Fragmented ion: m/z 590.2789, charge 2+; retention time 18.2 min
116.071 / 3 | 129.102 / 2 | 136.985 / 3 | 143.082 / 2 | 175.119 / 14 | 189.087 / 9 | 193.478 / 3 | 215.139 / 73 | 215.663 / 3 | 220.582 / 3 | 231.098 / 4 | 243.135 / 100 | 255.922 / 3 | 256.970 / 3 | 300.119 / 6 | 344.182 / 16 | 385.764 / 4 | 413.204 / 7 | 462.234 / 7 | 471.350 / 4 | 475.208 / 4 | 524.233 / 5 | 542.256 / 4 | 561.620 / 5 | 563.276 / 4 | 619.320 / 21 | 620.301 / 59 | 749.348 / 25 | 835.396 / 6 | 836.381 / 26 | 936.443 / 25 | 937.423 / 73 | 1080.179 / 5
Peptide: LETSEGTSAQ[+0.9840]R
Reliability: 99%
Calculated mass: 1178.5415 Da
Precursor mass error: +1.5 ppm
Matched intensity: 79%
Organism: Homo sapiens
Identified fragments: [(243.135, "b2"), (215.139, "a2"), (937.423, "y9"), (620.301, "y6"), (836.381, "y8"), (749.348, "y7"), (344.182, "b3"), (175.119, "y1"), (189.087, "internal-TS"), (413.204, "b4-H2O"), (462.234, "y4"), (563.276, "y5"), (542.256, "b5-H2O"), (231.098, "internal-ET")]

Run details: The biological material was derived from Homo sapiens. Digestion protease: trypsin. Which fragmentation method? HCD.